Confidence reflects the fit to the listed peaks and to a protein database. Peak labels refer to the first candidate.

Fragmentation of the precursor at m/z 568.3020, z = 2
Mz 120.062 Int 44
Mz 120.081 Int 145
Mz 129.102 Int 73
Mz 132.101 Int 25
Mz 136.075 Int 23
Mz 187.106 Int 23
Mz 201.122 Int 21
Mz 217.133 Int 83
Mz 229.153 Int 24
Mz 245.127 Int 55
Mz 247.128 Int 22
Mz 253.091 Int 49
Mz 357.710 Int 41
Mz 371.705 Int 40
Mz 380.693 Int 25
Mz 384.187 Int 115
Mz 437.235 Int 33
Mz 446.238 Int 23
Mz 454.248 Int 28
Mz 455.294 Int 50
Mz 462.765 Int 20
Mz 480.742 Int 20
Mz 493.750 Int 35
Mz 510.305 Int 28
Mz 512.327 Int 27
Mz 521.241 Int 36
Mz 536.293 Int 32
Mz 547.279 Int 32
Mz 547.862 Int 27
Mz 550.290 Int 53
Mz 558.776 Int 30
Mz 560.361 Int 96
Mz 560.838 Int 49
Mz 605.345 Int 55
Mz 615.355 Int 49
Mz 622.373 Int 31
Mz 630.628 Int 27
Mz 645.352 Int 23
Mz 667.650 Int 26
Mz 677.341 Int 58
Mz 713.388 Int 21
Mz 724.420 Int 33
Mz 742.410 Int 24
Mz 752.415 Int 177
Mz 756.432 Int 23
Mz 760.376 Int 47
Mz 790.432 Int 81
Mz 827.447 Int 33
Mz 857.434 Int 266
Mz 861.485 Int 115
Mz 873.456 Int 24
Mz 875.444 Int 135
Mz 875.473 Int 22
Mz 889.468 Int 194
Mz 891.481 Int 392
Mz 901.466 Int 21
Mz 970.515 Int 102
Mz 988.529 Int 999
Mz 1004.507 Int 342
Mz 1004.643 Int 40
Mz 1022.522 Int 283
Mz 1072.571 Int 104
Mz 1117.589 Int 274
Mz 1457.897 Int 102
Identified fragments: 132.101: y1 +L, 247.128: y2 +D, 384.187: y3 +H, 521.241: y4 +H, 677.341: y5 +R, 790.432: y6 +L, 891.481: y7 +T, 446.238: y7++, 988.529: y8 +P, 245.127: b2 +FP, 615.355: b5 +TLR, 752.415: b6 +H, 889.468: b7 +H, 1004.507: b8 +D, 873.456: y7-H2O, 437.235: y7-H2O++, 970.515: y8-H2O, 493.750: b8-H2O++, 217.133: a2, 724.420: a6, 861.485: a7, 253.091: int. HD, 605.345: int. PTLRH, 742.410: int. PTLRHH, 120.081: imm F
First choice: FPTLRHHDL (0.99)
PTMs: none
Chemical formula: C52H78N16O13
Monoisotopic mass: 1134.5934 Da
Error: -3.5 ppm
Explained intensity: 59%
Bonds covered: 8 of 8
Species: Homo sapiens
Precursor neutral mass: 1134.589 Da
Order not shown by the fragments: none

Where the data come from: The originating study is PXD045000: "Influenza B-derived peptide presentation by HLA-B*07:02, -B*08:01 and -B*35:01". Derived from Homo sapiens. Experimental condition: strain: C1R.B*07:02; material: B-lymphoblastoid cells; genotype: transfected with HLA-B*07:02; treatment: uninfected; extract: HLA class I peptides immunopurified with W6/32 antibody; fraction: pool 7. Peptides analyzed as is, no protease digest. The mass spectrometer was Q Exactive.